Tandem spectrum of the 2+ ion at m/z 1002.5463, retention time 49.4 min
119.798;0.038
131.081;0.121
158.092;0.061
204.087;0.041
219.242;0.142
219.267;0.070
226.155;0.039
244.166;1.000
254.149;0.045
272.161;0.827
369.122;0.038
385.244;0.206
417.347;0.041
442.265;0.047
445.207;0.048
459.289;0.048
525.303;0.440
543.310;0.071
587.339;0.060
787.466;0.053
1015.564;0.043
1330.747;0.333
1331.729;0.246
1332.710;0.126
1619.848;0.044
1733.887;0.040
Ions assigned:
459.289 y4
587.339 y5 +Q
787.466 y7 +SL
1015.564 y9 +EV
1330.747 y12 +PAF
1619.848 y15 +GTM
272.161 b2 +[+57.0215]-TI
385.244 b3 +L
442.265 b4 +G
543.310 b5 +T
254.149 b2-H2O
525.303 b5-H2O
131.081 a1
244.166 a2
445.207 PAFE internal
Possible peptides:
* [+57.0215]-TILGTMPAFEVSLQALQK (0.75)
Neutral mass: 2003.078 Da

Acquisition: Material from Homo sapiens was analysed. Protease used: trypsin. Mass spectrometer: Q Exactive.